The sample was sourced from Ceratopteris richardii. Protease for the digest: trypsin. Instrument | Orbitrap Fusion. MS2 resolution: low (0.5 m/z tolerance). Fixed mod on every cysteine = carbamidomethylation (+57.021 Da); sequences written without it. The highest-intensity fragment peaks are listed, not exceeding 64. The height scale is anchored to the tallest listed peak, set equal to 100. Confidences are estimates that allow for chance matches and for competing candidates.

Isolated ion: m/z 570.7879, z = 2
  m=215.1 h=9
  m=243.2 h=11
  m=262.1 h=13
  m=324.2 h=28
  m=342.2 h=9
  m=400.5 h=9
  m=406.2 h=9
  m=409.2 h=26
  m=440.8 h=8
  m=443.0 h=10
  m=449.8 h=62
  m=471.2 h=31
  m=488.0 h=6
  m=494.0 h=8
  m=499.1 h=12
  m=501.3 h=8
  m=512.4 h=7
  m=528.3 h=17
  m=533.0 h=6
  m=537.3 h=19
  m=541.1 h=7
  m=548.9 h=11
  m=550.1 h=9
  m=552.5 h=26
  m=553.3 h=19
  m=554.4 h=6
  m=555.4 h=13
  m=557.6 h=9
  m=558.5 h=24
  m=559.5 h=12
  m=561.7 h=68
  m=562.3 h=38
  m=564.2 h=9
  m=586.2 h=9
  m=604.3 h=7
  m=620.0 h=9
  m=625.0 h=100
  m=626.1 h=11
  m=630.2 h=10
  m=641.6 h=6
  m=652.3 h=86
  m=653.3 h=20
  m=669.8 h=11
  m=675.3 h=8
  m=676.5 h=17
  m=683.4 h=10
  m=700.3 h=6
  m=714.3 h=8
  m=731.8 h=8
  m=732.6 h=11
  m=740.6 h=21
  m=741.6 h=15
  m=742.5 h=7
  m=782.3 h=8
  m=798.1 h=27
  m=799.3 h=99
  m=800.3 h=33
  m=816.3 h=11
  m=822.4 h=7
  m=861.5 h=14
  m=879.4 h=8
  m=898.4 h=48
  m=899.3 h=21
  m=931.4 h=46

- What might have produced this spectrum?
  1) EIVFDQFSR, 0.99

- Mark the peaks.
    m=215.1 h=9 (a2)
  m=243.2 h=11 (b2)
  m=262.1 h=13 (y2)
  m=324.2 h=28 (b3-18)
  m=342.2 h=9 (b3)
  m=400.5 h=9 (?)
  m=406.2 h=9 (?)
  m=409.2 h=26 (y3)
  m=440.8 h=8 (?)
  m=443.0 h=10 (?)
  m=449.8 h=62 (y7^2)
  m=471.2 h=31 (b4-18)
  m=488.0 h=6 (?)
  m=494.0 h=8 (?)
  m=499.1 h=12 (?)
  m=501.3 h=8 (?)
  m=512.4 h=7 (?)
  m=528.3 h=17 (?)
  m=533.0 h=6 (?)
  m=537.3 h=19 (y4)
  m=541.1 h=7 (?)
  m=548.9 h=11 (?)
  m=550.1 h=9 (?)
  m=552.5 h=26 (?)
  m=553.3 h=19 (?)
  m=554.4 h=6 (?)
  m=555.4 h=13 (?)
  m=557.6 h=9 (?)
  m=558.5 h=24 (?)
  m=559.5 h=12 (?)
  m=561.7 h=68 (prec-18^2)
  m=562.3 h=38 (?)
  m=564.2 h=9 (?)
  m=586.2 h=9 (b5-18)
  m=604.3 h=7 (b5)
  m=620.0 h=9 (?)
  m=625.0 h=100 (?)
  m=626.1 h=11 (?)
  m=630.2 h=10 (?)
  m=641.6 h=6 (?)
  m=652.3 h=86 (y5)
  m=653.3 h=20 (y5 M+1)
  m=669.8 h=11 (?)
  m=675.3 h=8 (?)
  m=676.5 h=17 (?)
  m=683.4 h=10 (?)
  m=700.3 h=6 (?)
  m=714.3 h=8 (b6-18)
  m=731.8 h=8 (?)
  m=732.6 h=11 (?)
  m=740.6 h=21 (?)
  m=741.6 h=15 (?)
  m=742.5 h=7 (?)
  m=782.3 h=8 (y6-17)
  m=798.1 h=27 (?)
  m=799.3 h=99 (y6)
  m=800.3 h=33 (y6 M+1)
  m=816.3 h=11 (?)
  m=822.4 h=7 (?)
  m=861.5 h=14 (b7-18)
  m=879.4 h=8 (b7)
  m=898.4 h=48 (y7)
  m=899.3 h=21 (y7 M+1)
  m=931.4 h=46 (?)

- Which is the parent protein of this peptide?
  Uncharacterized protein (KP509_03G036700, A0A8T2UYU1), residues 66 to 74.

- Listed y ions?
  y2, y3, y4, y5, y6 and y7.